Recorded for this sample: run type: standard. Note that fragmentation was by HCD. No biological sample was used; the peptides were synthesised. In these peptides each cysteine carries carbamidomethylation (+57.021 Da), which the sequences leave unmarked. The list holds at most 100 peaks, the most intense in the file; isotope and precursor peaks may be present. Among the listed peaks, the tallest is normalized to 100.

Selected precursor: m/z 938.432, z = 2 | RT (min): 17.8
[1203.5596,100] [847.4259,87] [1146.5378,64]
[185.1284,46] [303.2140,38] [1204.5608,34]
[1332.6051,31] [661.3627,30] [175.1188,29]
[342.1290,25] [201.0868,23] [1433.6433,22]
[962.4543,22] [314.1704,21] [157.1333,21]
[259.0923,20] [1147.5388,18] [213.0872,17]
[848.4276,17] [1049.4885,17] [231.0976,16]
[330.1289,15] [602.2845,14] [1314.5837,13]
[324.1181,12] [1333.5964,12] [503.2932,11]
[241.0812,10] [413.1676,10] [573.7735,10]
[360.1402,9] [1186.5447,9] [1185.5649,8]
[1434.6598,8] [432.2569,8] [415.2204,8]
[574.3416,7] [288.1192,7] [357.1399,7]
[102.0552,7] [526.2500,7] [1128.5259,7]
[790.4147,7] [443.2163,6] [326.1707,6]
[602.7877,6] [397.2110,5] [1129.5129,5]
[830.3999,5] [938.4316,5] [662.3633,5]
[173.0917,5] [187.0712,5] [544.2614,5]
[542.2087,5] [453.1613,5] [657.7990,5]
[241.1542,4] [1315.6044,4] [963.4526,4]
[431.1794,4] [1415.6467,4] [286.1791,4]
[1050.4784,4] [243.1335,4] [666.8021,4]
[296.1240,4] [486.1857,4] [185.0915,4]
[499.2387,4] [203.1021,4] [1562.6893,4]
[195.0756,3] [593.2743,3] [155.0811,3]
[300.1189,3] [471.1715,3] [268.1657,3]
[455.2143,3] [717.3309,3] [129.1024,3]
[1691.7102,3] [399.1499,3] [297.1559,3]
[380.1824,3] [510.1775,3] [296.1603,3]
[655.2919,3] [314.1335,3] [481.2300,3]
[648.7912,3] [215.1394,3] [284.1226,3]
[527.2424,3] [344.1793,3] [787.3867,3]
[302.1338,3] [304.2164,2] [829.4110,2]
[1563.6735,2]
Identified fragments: y1 +R = 175.1188 | y2 +K = 303.2140 | y3 +E = 432.2569 | y4 +A = 503.2932 | y6 +SA = 661.3627 | y8 +GE = 847.4259 | y9 +D = 962.4543 | y10 +S = 1049.4885 | y11 +P = 1146.5378 | y11^2 = 573.7735 | y12 +G = 1203.5596 | y12^2 = 602.2845 | y13 +E = 1332.6051 | y13^2 = 666.8021 | y14 +T = 1433.6433 | y14^2 = 717.3309 | y15 +E = 1562.6893 | b2 +LA = 185.1284 | b3 +E = 314.1704 | b4 +E = 443.2163 | b5 +T = 544.2614 | y8-H2O = 829.4110 | y8-NH3 = 830.3999 | y11-H2O = 1128.5259 | y11-NH3 = 1129.5129 | y12-H2O^2 = 593.2743 | y13-H2O = 1314.5837 | y13-H2O^2 = 657.7990 | y14-H2O = 1415.6467 | b3-H2O = 296.1603 | b5-H2O = 526.2500 | b6-H2O = 655.2919 | a2 = 157.1333 | a3 = 286.1791 | a4 = 415.2204 | p^2 = 938.4316 | internal-GP = 155.0811 | internal-AE-CO = 173.0917 | internal-PS = 185.0915 | internal-EG = 187.0712 | internal-AE = 201.0868 | internal-ET-CO = 203.1021 | internal-ET-H2O = 213.0872 | internal-ET = 231.0976 | internal-EE-H2O = 241.0812 | internal-EE = 259.0923 | internal-EGP = 284.1226 | internal-TEG = 288.1192 | internal-PSD = 300.1189 | internal-AEE = 330.1289 | internal-EET-H2O = 342.1290 | internal-GPSD = 357.1399 | internal-EET = 360.1402 | internal-AEET = 431.1794 | internal-PSDGE = 486.1857 | immonium E = 102.0552 | y2+i = 304.2164 | y12^2+i = 602.7877 | y6+i = 662.3633 | y8+i = 848.4276 | y9+i = 963.4526 | y11+i = 1147.5388 | y12+i = 1204.5608
Possible peptides:
1. LAEETEGPSDGESAAEKR (confidence 99%)
Calculated mass: 1874.8494 Da